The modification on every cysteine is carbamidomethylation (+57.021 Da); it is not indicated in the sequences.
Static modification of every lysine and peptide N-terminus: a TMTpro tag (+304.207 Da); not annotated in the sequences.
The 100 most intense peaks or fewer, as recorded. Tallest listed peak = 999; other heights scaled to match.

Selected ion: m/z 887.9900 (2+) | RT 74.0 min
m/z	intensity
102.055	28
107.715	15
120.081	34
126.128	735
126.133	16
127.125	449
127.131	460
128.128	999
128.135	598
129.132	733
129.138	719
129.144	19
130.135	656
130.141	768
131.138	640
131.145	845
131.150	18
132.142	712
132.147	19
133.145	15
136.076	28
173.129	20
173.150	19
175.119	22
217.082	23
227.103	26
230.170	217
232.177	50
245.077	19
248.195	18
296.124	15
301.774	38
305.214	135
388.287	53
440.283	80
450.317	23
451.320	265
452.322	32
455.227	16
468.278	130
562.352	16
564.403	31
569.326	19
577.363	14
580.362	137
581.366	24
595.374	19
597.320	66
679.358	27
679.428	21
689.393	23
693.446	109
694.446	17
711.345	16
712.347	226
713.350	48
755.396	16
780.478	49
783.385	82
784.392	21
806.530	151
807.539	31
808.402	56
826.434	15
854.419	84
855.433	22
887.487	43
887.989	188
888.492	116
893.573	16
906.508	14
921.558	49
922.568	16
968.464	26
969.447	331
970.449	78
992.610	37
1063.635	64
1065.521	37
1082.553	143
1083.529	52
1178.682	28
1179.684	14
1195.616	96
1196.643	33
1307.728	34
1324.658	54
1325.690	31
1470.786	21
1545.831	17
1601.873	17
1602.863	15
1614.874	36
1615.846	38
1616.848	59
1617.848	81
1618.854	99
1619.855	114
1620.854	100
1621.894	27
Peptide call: YEDAADLLEK, high, 99%
Mods: only the fixed ones; Precursor mass error: +0.5 ppm; Matched intensity: 85%; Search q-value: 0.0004; Order not fixed by the main ion series: none
Ion assignments:
ion	m/z
E immonium	102.055
reporter	126.128
reporter	126.133
reporter	127.125
reporter	127.131
reporter	128.128
reporter	128.135
reporter	129.132
reporter	129.138
reporter	129.144
reporter	130.135
reporter	130.141
reporter	131.138
reporter	131.145
reporter	131.150
reporter	132.142
reporter	132.147
reporter	133.145
Y immonium	136.076
ED-CO internal	217.082
ED internal	245.077
whole tag	305.214
a1	440.283
y1	451.320
y1+i	452.322
b1	468.278
y2-H2O	562.352
a2	569.326
y2	580.362
y2+i	581.366
b2	597.320
y3	693.446
y3+i	694.446
b3	712.347
b3+i	713.350
b4	783.385
b4+i	784.392
y4	806.530
y4+i	807.539
b5	854.419
p(2+)	887.989
p(2+)+i	888.492
y5	921.558
y5+i	922.568
b6	969.447
b6+i	970.449
y7	1063.635
b8	1195.616
b9	1324.658

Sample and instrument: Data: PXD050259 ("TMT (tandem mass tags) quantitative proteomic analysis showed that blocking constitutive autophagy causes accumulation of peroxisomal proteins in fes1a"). The origin of the sample is Arabidopsis thaliana. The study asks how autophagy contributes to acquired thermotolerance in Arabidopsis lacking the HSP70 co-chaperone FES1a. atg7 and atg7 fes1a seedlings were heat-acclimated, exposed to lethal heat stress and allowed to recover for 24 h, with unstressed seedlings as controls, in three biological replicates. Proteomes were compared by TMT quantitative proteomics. Cleavage enzyme: trypsin. Instrument: Q Exactive HF, HCD.